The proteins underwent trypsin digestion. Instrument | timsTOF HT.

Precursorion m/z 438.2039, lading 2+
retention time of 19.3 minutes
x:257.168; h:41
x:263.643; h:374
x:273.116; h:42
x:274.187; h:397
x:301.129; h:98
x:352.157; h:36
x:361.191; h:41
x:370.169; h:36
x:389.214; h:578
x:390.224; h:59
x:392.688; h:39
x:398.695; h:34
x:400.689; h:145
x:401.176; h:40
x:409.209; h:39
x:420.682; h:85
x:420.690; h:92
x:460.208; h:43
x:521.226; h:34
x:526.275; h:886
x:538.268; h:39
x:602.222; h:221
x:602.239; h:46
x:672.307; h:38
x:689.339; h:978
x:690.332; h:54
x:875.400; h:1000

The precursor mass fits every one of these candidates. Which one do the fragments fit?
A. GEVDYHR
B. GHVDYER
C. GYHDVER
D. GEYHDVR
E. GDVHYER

Which one? D, GEYHDVR. In terms of matched b and y ions, the counts are 1 for A, 0 for B, 0 for C, 6 for D and 0 for E.

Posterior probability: 98%
Peak identities:
y4²⁺ 263.643
y2 274.187
internal-YH 301.129
y3 389.214
y6-H2O²⁺ 400.689
y6-NH3²⁺ 401.176
y4 526.275
b5 602.222
y5-NH3 672.307
y5 689.339
parent 875.400